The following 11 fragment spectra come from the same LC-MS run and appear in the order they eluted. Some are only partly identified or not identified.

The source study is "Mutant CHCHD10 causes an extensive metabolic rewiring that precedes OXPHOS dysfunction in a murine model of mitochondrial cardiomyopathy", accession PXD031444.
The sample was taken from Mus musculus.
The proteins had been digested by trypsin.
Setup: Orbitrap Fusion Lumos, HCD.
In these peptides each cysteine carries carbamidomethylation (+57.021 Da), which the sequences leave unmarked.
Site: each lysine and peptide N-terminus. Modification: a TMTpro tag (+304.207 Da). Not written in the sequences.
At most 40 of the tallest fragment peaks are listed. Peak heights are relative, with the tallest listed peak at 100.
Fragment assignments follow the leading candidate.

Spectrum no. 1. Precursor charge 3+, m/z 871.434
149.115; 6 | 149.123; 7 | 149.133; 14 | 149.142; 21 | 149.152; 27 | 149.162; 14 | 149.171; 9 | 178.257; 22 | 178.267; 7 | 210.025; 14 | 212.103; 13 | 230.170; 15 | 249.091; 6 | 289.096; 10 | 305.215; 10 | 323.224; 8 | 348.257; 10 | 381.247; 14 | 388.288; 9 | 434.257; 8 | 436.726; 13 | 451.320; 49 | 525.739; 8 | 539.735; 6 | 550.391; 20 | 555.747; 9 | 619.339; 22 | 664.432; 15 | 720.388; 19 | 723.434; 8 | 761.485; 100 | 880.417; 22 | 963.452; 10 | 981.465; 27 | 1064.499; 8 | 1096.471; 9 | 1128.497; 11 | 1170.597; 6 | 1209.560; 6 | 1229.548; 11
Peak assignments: 451.320 -> y1, 550.391 -> y2, 664.432 -> y3, 761.485 -> y4, 381.247 -> y4^2+, 434.257 -> b1, 619.339 -> b3, 720.388 -> b4, 880.417 -> b5, 981.465 -> b6, 1128.497 -> b7, 1229.548 -> b8, 963.452 -> b6-H2O, 1064.499 -> b7-CH4SO, 212.103 -> PN internal, 249.091 -> TM(+15.99) internal, 289.096 -> CQ internal, 305.215 -> tag ion
Potential peptides:
1. EGQTCTM(+15.99)TCQFSVPNVK selected as M+1: 0.98
Monoisotopic mass: 2610.2737 Da
Taxon: Mus musculus
Observed mass: 2611.280 Da (M+1 peak)

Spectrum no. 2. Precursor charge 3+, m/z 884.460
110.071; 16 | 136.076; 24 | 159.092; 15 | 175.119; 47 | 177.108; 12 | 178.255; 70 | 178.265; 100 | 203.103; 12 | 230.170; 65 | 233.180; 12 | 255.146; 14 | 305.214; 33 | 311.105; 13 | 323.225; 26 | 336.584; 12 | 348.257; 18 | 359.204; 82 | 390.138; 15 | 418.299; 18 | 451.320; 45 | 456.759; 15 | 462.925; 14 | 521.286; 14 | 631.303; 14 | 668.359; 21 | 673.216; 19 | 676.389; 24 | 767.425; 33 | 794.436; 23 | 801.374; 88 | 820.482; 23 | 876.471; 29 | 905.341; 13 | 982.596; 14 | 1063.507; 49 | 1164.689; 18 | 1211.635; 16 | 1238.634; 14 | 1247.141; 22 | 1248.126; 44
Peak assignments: 175.119 -> y1, 359.204 -> y3, 801.374 -> y7, 1063.507 -> y9, 521.286 -> b2, 668.359 -> b3, 767.425 -> b4, 794.436 -> b8^2+, 1238.634 -> b16^2+, 255.146 -> y2-NH3, 136.076 -> Y immonium, 159.092 -> W immonium, 305.214 -> tag ion
Potential peptides:
1. SEFVWSKDYVPTEDSPR selected as M+1: 0.85
Monoisotopic mass: 2649.3572 Da
Taxon: Mus musculus
Observed mass: 2650.358 Da (M+1 peak)

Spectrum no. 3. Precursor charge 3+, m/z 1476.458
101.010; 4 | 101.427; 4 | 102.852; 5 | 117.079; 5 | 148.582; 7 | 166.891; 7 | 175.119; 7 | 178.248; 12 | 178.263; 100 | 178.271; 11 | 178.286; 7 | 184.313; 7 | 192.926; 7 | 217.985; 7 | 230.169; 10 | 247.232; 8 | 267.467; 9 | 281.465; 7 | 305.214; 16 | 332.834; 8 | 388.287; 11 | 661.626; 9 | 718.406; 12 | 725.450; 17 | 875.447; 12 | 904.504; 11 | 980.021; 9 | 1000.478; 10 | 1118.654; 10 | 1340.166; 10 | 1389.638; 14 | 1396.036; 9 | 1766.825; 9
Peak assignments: 175.119 -> y1, 875.447 -> y7, 1389.638 -> y12, 718.406 -> b4, 904.504 -> b6, 725.450 -> b8^2+, 305.214 -> tag ion
Potential peptides:
1. EGLNSVIKPTQYKPVPDEEPNSTDVEETLER selected as M+1: 0.60
Observed mass: 4426.352 Da (M+1 peak)

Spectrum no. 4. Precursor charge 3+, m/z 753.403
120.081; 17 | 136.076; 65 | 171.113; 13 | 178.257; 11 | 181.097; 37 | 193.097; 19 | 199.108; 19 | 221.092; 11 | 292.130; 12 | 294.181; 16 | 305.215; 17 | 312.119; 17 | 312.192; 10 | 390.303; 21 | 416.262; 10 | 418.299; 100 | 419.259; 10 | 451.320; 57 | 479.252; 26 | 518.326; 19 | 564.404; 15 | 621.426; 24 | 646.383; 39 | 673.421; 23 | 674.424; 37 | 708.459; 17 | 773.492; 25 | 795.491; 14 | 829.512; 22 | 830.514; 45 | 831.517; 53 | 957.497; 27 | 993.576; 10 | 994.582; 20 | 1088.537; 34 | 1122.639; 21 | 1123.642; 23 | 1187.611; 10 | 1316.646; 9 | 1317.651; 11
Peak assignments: 451.320 -> y1, 564.404 -> y2, 621.426 -> y3, 708.459 -> y4, 795.491 -> y5, 419.259 -> b1, 518.326 -> b2, 646.383 -> b3, 957.497 -> b6, 1088.537 -> b7, 1187.611 -> b8, 1316.646 -> b9, 312.119 -> AE(-18.01)E internal, 120.081 -> F immonium, 305.215 -> tag ion, 1317.651 -> b9 13C
Potential peptides:
1. NVQAE(-18.01)EMVEFSSGLK: 0.45
2. NVQAEE(-18.01)MVEFSSGLK: 0.45
The site of the modification is ambiguous.
Taxon: Mus musculus
Observed mass: 2257.187 Da

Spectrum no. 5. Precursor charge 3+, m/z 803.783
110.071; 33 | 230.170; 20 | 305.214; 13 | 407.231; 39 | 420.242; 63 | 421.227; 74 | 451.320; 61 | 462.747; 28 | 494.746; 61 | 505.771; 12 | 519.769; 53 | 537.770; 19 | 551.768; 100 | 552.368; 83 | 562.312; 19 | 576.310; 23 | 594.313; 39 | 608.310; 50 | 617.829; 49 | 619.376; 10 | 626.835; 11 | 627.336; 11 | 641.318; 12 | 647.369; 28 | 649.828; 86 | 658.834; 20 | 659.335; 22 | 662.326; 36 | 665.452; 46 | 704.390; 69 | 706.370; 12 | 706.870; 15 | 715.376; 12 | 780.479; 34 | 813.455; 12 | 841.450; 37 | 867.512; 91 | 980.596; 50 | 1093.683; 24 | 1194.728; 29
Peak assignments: 451.320 -> y1, 552.368 -> y2, 665.452 -> y3, 780.479 -> y4, 867.512 -> y5, 980.596 -> y6, 1093.683 -> y7, 1194.728 -> y8, 420.242 -> b1, 647.369 -> b4, 704.390 -> b5, 841.450 -> b6, 421.227 -> b6^2+, 494.746 -> b7^2+, 551.768 -> b8^2+, 608.310 -> b9^2+, 658.834 -> b10^2+, 715.376 -> b11^2+, 649.828 -> b10-H2O^2+, 706.370 -> b11-H2O^2+, 619.376 -> a4, 813.455 -> a6, 110.071 -> H immonium, 305.214 -> tag ion, 659.335 -> b10^2+ 13C, 706.870 -> b11-H2O^2+ 13C
Potential peptides:
1. N(+0.98)GGLGHM(+15.99)NITLLSDITK: 0.99
Monoisotopic mass: 2408.3230 Da
Observed mass: 2408.327 Da

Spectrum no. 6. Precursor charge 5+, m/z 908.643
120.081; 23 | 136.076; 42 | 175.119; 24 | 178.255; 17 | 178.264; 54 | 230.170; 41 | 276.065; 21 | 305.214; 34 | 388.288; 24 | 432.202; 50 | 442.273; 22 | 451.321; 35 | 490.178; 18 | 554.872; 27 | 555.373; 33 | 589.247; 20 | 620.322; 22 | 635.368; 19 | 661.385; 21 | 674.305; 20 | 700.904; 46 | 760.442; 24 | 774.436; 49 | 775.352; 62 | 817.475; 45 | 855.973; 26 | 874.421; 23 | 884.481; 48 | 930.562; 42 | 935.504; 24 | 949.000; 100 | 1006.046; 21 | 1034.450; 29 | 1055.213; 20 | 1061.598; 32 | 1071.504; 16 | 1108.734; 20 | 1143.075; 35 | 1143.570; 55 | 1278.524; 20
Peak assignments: 175.119 -> y1, 432.202 -> y3, 674.305 -> y5, 775.352 -> y6, 874.421 -> y7, 1034.450 -> y8, 1278.524 -> y10, 442.273 -> b1, 700.904 -> b9^2+, 774.436 -> b10^2+, 855.973 -> b11^2+, 884.481 -> b12^2+, 949.000 -> b13^2+, 1143.075 -> b16^2+, 276.065 -> CD internal, 635.368 -> SDK internal, 120.081 -> F immonium, 136.076 -> Y immonium, 305.214 -> tag ion, 1143.570 -> b16^2+ 13C
Potential peptides:
1. HTYLLRPSQFYGELCDLSDKEVEDCVTNQPCR selected as M+1: 0.90
Monoisotopic mass: 4537.1962 Da
Taxon: Mus musculus
Observed mass: 4538.179 Da (M+1 peak)

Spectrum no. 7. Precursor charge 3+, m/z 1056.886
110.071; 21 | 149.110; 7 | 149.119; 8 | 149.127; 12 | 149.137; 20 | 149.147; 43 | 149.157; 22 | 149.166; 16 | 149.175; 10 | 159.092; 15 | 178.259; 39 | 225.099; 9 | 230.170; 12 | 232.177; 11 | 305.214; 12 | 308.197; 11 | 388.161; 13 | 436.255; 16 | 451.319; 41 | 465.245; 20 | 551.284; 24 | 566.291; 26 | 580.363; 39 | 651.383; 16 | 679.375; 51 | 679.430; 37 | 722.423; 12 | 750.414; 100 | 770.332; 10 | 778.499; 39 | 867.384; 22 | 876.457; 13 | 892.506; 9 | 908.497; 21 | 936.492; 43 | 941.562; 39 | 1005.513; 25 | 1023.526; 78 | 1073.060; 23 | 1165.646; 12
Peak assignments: 451.319 -> y1, 580.363 -> y2, 679.430 -> y3, 778.499 -> y4, 941.562 -> y5, 1165.646 -> y7, 1073.060 -> y17^2+, 465.245 -> b1, 566.291 -> b2, 679.375 -> b3, 750.414 -> b4, 936.492 -> b5, 1023.526 -> b6, 1005.513 -> b6-H2O, 651.383 -> a3, 722.423 -> a4, 908.497 -> a5, 225.099 -> SH internal, 308.197 -> PPL internal, 388.161 -> SHY internal, 436.255 -> PPLQ internal, 551.284 -> PPLQD internal, 110.071 -> H immonium, 159.092 -> W immonium, 305.214 -> tag ion
Potential peptides:
1. CTLAWSPPLQDGGSDISHYVVEK selected as M+1: 0.99
Monoisotopic mass: 3166.6254 Da
Taxon: Mus musculus
Observed mass: 3167.636 Da (M+1 peak)

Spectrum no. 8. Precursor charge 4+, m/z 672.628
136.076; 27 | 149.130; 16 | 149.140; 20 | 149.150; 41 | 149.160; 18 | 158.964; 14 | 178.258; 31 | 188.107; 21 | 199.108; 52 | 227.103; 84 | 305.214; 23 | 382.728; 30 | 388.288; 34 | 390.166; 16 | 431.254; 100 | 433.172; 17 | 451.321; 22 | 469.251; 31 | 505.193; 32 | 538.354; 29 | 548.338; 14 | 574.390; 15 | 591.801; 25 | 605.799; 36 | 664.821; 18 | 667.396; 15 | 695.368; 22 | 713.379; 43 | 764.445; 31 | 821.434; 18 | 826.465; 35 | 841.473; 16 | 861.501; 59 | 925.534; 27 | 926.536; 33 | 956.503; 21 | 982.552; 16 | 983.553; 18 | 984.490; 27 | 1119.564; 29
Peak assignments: 451.321 -> y1, 538.354 -> y2, 667.396 -> y3, 764.445 -> y4, 382.728 -> y4^2+, 861.501 -> y5, 431.254 -> y5^2+, 713.379 -> b4, 826.465 -> b5, 925.534 -> b6, 982.552 -> b7, 695.368 -> b4-H2O, 433.172 -> GPYD internal, 505.193 -> PYDE internal, 136.076 -> Y immonium, 305.214 -> tag ion, 926.536 -> b6 13C, 983.553 -> b7 13C
Potential peptides:
1. FSSSIVGPYDEIILPPESK selected as M+1: 0.99
Monoisotopic mass: 2685.4762 Da
Taxon: Mus musculus
Observed mass: 2686.483 Da (M+1 peak)

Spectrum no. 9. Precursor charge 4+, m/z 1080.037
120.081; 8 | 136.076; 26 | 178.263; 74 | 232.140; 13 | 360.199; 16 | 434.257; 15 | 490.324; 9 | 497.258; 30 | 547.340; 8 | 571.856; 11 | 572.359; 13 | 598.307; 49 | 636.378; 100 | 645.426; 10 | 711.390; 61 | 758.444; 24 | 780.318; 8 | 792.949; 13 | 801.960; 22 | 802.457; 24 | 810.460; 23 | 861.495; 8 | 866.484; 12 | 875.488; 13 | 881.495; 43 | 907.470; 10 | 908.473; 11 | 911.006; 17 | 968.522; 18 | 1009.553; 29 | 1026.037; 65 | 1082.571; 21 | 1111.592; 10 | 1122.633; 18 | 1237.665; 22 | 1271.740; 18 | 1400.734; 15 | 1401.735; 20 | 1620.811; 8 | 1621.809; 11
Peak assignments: 232.140 -> y2, 360.199 -> y3, 497.258 -> y4, 598.307 -> y5, 711.390 -> y6, 810.460 -> y7, 881.495 -> y8, 1009.553 -> y9, 1122.633 -> y10, 1237.665 -> y11, 1400.734 -> y12, 1620.811 -> y14, 434.257 -> b1, 547.340 -> b2, 490.324 -> b3^2+, 571.856 -> b4^2+, 1271.740 -> b5, 636.378 -> b5^2+, 758.444 -> b7^2+, 801.960 -> b8^2+, 875.488 -> b9^2+, 911.006 -> b10^2+, 968.522 -> b11^2+, 1026.037 -> b12^2+, 1082.571 -> b13^2+, 792.949 -> b8-H2O^2+, 866.484 -> b9-H2O^2+, 120.081 -> F immonium, 136.076 -> Y immonium, 572.359 -> b4^2+ 13C, 802.457 -> b8^2+ 13C, 1401.735 -> y12 13C, 1621.809 -> y14 13C
Potential peptides:
1. EIKYEPFSFADDIGSNNCGYYDLQAVLTHQGR selected as M+1: 0.80
2. EIKYEPFSFADDIGSN(+0.98)NCGYYDLQAVLTHQGR: 0.10
3. EIKYEPFSFADDIGSNN(+0.98)CGYYDLQAVLTHQGR: 0.05
A deamidated peptide is hard to tell from a heavier isotope of the unmodified one.
Taxon: Mus musculus
Observed mass: 4316.119 Da (M+1 peak)

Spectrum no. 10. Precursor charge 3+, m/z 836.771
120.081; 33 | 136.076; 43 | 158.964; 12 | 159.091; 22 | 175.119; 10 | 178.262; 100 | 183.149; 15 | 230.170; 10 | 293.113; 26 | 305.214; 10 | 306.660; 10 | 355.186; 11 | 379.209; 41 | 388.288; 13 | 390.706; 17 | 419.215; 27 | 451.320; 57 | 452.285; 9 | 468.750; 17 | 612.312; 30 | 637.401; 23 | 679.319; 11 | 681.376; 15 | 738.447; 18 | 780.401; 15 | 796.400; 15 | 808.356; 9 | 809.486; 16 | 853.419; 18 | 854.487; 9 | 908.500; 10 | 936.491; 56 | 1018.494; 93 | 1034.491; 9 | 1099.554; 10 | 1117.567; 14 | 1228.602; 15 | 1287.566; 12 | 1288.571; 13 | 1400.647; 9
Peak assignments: 451.320 -> y1, 637.401 -> y2, 738.447 -> y3, 809.486 -> y4, 681.376 -> b4, 796.400 -> b5, 853.419 -> b6, 1287.566 -> b10, 1400.647 -> b11, 120.081 -> F immonium, 159.091 -> W immonium, 305.214 -> tag ion, 1288.571 -> b10 13C
Potential peptides:
1. SSTTN(+0.98)GFDDGIIWATWK: 0.99
Monoisotopic mass: 2507.2830 Da
Taxon: Mus musculus
Observed mass: 2507.291 Da

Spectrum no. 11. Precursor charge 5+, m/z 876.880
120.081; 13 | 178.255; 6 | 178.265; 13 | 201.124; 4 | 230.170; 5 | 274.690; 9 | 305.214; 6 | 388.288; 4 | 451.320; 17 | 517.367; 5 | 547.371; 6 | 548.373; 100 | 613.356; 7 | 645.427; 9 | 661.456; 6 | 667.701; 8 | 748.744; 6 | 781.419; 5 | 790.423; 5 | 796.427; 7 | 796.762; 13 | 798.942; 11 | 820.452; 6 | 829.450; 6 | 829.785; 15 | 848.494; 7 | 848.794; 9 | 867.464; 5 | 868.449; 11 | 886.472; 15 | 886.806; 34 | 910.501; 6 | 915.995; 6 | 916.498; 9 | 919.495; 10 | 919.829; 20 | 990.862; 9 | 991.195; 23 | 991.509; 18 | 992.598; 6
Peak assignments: 451.320 -> y1, 548.373 -> y2, 274.690 -> y2^2+, 661.456 -> y3, 517.367 -> b2, 645.427 -> b3, 613.356 -> b8^2+, 798.942 -> b11^2+, 915.995 -> b13^2+, 667.701 -> b15^3+, 796.427 -> b19^3+, 829.450 -> b20^3+, 867.464 -> b22^3+, 886.472 -> b23^3+, 919.495 -> b24^3+, 990.862 -> b26^3+, 910.501 -> y15-NH3^2+, 790.423 -> b11-NH3^2+, 120.081 -> F immonium, 305.214 -> tag ion, 796.762 -> b19^3+ 13C, 829.785 -> b20^3+ 13C, 886.806 -> b23^3+ 13C, 916.498 -> b13^2+ 13C, 919.829 -> b24^3+ 13C, 991.195 -> b26^3+ 13C
Potential peptides:
1. LVQFQAPHLEEPHLGLESGVGGGVVDLNAFDSTLPK selected as M+1: 0.85
Monoisotopic mass: 4378.3458 Da
Taxon: Mus musculus
Observed mass: 4379.364 Da (M+1 peak)